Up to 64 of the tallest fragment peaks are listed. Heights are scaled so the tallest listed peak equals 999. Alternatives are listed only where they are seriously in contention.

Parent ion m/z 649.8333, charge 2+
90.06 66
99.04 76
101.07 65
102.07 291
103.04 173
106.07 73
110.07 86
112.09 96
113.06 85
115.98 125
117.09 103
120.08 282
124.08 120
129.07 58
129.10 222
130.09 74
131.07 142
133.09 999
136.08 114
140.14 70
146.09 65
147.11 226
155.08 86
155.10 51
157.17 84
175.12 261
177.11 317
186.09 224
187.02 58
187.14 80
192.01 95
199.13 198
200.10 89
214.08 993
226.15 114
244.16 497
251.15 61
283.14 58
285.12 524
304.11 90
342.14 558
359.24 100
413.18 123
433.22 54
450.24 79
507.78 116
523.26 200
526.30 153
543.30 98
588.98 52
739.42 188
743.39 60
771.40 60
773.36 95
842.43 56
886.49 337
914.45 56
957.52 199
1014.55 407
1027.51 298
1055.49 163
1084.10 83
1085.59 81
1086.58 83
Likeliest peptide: (fo)-GGAAGAFGRPGGAPK
How sure: 90%
Modified residues: formylation on the N-terminus
Calculated mass: 1297.6527 Da
Backbone bonds with an ion: 8 of 14
Protein match: Translation initiation factor IF-2 (infB, I7FJV9)
Location: 295-309
Measured neutral mass: 1297.652 Da
Stretches of unproven order: G1-A3, G8-R9, P10-A13
Assigned peaks:
ion	m/z
internal GA-CO	101.07
imm R-NH3	112.09
imm F	120.08
internal GA	129.07
y1-H2O	129.10
y1-NH3	130.09
y1	147.11
internal PG	155.08
a3	186.09
internal GAA	200.10
b3	214.08
y2-H2O	226.15
y2	244.16
internal PGGA	283.14
b4	285.12
b5	342.14
b6	413.18
y11(2+)	507.78
y6	526.30
y12(2+)	543.30
y8	739.42
b9	773.36
y9	886.49
y10	957.52
y11	1014.55
a13	1027.51
b13	1055.49
y12	1085.59

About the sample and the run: Species sampled: Mycolicibacterium smegmatis MC2 155. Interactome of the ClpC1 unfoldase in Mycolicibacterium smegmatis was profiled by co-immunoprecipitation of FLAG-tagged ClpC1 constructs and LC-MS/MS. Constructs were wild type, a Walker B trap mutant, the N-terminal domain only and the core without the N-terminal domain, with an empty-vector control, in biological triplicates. Recorded for this sample: strain: MC2155; treatment: anti-FLAG co-immunoprecipitation. Proteins were digested with trypsin. MS instrument: Q Exactive.